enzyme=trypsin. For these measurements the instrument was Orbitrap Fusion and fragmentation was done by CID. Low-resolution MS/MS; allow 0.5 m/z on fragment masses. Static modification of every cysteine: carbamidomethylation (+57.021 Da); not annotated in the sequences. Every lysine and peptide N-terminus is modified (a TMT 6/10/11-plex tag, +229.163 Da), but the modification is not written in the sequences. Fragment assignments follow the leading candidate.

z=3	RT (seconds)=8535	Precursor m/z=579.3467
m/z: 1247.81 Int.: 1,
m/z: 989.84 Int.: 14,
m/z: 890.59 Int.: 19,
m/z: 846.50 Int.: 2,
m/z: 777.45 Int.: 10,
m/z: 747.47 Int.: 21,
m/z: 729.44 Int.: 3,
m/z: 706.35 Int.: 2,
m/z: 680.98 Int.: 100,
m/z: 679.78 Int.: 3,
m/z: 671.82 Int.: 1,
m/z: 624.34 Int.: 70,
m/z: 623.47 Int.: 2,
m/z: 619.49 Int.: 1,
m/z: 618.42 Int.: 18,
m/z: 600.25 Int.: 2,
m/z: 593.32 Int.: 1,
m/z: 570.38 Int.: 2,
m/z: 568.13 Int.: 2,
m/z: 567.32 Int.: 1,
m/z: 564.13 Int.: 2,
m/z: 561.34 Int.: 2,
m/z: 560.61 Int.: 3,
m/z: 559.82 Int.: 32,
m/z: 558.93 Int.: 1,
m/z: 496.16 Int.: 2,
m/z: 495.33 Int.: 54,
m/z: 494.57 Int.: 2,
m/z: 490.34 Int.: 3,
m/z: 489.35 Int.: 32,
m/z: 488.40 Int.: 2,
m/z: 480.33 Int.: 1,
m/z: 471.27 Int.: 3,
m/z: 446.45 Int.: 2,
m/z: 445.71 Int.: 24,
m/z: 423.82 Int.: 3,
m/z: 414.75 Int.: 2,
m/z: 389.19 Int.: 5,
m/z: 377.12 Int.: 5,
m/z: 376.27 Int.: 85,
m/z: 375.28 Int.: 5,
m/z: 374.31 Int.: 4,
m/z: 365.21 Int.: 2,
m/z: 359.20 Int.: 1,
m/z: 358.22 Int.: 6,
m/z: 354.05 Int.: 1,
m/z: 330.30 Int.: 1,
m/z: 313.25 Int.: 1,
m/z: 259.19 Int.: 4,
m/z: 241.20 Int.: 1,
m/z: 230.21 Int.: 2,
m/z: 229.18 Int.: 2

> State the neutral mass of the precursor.
1735.018 Da [(m/z − 1.00728) × 3].

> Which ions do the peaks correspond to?
mz,ion
376.27,y1 +K
489.35,y2 +L
618.42,y3 +E
747.47,y4 +E
374.31,y4²⁺
846.50,y5 +V
423.82,y5²⁺
593.32,b3 +EAY
706.35,b4 +I
777.45,b5 +A
389.19,b5²⁺
890.59,b6 +L
445.71,b6²⁺
495.33,b7²⁺ +V
559.82,b8²⁺ +E
624.34,b9²⁺ +E
680.98,b10²⁺ +L
358.22,y1-H2O
729.44,y4-H2O
377.12,y1 iso1
490.34,y2 iso1
619.49,y3 iso1

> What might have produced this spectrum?
EAYIALVEELK - near certain